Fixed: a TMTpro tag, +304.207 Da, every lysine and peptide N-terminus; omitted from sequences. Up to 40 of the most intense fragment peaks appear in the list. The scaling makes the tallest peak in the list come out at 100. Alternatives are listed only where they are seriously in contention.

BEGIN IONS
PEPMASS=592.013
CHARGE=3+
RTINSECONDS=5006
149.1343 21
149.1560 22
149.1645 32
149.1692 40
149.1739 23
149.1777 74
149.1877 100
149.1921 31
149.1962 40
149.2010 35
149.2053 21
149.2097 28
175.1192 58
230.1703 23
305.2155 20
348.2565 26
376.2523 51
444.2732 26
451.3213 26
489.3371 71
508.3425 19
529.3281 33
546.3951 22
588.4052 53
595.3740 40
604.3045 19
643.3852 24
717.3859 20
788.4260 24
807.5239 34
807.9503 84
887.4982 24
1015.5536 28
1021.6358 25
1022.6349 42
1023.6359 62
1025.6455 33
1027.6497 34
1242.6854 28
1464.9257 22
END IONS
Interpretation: ARQVQVALETAQR (99%)
Mods: only the fixed ones
Chemical formula: C69[13C]7H133N23[15N]2O23
Intensity explained: 27%
Cleavages seen: 8 of 12
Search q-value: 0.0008
Source protein: Plectin (Plec, Q9QXS1)
Species: Mus musculus
Order not shown by the fragments: Q3-V4, E9-Q12
Fragment assignments:
| m/z | ion |
|---|---|
| 175.1192 | y(1) |
| 305.2155 | tag ion |
| 348.2565 | a(1) |
| 376.2523 | b(1) |
| 444.2732 | b(5)^2 |
| 529.3281 | b(7)^2 |
| 604.3045 | y(5) |
| 643.3852 | b(3)-NH3 |
| 717.3859 | y(6) |
| 788.4260 | y(7) |
| 887.4982 | y(8) |
| 1015.5536 | y(9) |
| 1242.6854 | y(11) |

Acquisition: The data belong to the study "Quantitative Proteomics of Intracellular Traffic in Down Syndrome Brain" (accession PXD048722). Material from Mus musculus was analysed. The study asks whether chronic fluoxetine treatment in young adulthood changes the synaptic proteome of the cerebral cortex in the Ts65Dn Down syndrome mouse model compared with euploid littermates. Male trisomic and euploid mice received fluoxetine or water from 28 to 88 days of age (4 per group), and synaptic fractions were compared by multiplexed quantitative proteomics. Sample conditions: strain: Ts65Dn x B6C3F1 offspring; material: cerebral cortex synaptic fraction; extract: Triton-insoluble synaptic fraction. Digestion of the proteins employed trypsin. MS used: Orbitrap Fusion.